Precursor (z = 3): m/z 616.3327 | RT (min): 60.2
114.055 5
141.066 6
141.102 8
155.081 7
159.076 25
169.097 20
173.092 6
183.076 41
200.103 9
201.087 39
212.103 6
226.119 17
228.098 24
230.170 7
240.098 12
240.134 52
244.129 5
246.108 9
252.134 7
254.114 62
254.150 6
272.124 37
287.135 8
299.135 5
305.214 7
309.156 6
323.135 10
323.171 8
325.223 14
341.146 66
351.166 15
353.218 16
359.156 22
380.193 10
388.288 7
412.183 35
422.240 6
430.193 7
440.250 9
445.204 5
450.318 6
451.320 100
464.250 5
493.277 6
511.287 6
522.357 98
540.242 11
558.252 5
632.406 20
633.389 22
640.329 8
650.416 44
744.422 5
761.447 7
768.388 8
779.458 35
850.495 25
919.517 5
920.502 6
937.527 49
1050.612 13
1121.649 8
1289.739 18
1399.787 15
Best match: (ac)-ASASAQPAALSAEQAK(tmtpro) (prob. 99%)
PTMs: acetylation on the N-terminus and a TMTpro tag on K16; Intensity explained: 86%; Backbone bonds with an ion: 14 of 15; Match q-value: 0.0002; Neutral mass: 1845.976 Da; Order not fixed by the main ion series: P7-A8
Peak identities:
114.055 5 b(1)+
141.066 6 int(SA-H2O)
141.102 8 int(PA-CO)
155.081 7 ?
159.076 25 int(SA)
169.097 20 int(PA)
173.092 6 a(2)+
183.076 41 b(2)-H2O+
200.103 9 int(AQ)
201.087 39 b(2)+
212.103 6 ?
226.119 17 int(QP)
228.098 24 int(SAS-H2O)
230.170 7 ?
240.098 12 ?
240.134 52 int(PAA)
244.129 5 a(3)+
246.108 9 int(SAS)
252.134 7 ?
254.114 62 b(3)-H2O+
254.150 6 ?
272.124 37 b(3)+
287.135 8 int(SAQ)
299.135 5 ?
305.214 7 intact tag
309.156 6 ?
323.135 10 ?
323.171 8 ?
325.223 14 ?
341.146 66 b(4)-H2O+
351.166 15 ?
353.218 16 int(PAAL)
359.156 22 b(4)+
380.193 10 ?
388.288 7 ?
412.183 35 b(5)-H2O+
422.240 6 ?
430.193 7 b(5)+
440.250 9 int(PAALS)
445.204 5 ?
450.318 6 ?
451.320 100 y(1)+
464.250 5 ?
493.277 6 ?
511.287 6 int(PAALSA)
522.357 98 y(2)+
540.242 11 b(6)-H2O+
558.252 5 b(6)+
632.406 20 y(3)-H2O+
633.389 22 y(3)-NH3+
640.329 8 ?
650.416 44 y(3)+
744.422 5 ?
761.447 7 y(4)-H2O+
768.388 8 ?
779.458 35 y(4)+
850.495 25 y(5)+
919.517 5 y(6)-H2O+
920.502 6 y(6)-NH3+
937.527 49 y(6)+
1050.612 13 y(7)+
1121.649 8 y(8)+
1289.739 18 y(10)+
1399.787 15 y(11)-H2O+

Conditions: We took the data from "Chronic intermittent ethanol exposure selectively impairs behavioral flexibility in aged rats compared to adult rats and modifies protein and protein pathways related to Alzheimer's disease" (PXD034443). The material is from Rattus norvegicus. Conditions of this sample: material: hippocampus; time: young adult (8 weeks old at start); tmt mix: ethanol gavage and water gavage rats; fraction: 12. Digestion: trypsin. Instrument for these spectra: Q Exactive HF.